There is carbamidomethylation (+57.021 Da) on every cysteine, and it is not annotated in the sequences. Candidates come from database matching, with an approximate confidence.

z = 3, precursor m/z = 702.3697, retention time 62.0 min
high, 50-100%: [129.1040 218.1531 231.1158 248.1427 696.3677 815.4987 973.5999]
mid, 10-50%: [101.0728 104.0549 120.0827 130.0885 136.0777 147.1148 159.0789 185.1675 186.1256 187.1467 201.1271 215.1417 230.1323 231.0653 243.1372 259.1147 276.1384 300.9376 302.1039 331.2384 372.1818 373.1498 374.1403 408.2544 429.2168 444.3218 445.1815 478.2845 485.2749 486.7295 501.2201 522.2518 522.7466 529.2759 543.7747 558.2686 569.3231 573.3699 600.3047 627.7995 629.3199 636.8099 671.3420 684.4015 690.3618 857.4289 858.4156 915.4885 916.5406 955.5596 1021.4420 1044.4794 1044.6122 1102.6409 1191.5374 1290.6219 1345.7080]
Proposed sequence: QFDAGKLDDAAGTIEELLAK, strong
Modifications: none; Explained intensity: 71%; Bonds covered: 10 of 19; Observed mass: 2104.087 Da; Order not shown by the fragments: Q1-F2, D3-L7, D8-A10, A11-G12, I14-E15
Fragment annotation:
y1+ 147.11
y2+ 218.15
y3+ 331.24
y4+ 444.32
y5+ 573.37
y7+ 815.50
y7++ 408.25
y8+ 916.54
y10+ 1044.61
y13+ 1345.71
y18++ 915.49
b2+ 276.14
b13+ 1290.62
y1-H2O+ 129.10
y1-NH3+ 130.09
y2-NH3+ 201.13
y6-H2O+ 684.40
y9-H2O+ 955.56
y9-H2O++ 478.28
b2-NH3+ 259.11
b3-H2O+ 373.15
b3-NH3+ 374.14
b4-NH3+ 445.18
b5-H2O+ 501.22
b6-H2O+ 629.32
b8-H2O+ 857.43
b8-NH3+ 858.42
b8-H2O++ 429.22
b9-H2O++ 486.73
b10-NH3+ 1044.48
b10-H2O++ 522.25
b10-NH3++ 522.75
b11-NH3++ 558.27
b13-H2O++ 636.81
a1+ 101.07
a2+ 248.14
p-H2O+++ 696.37
internal GT 159.08
internal GK 186.13
internal TI-CO 187.15
internal TI 215.14
internal DD 231.07
internal IE 243.14
internal DDA 302.10
internal IEE 372.18
imm. F 120.08

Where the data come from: Sample conditions: material: bacterial cells; medium: meat simulation medium; time: exponential growth phase. Proteins were proteolysed with trypsin. Instrument: Q Exactive HF-X (fragmentation by HCD).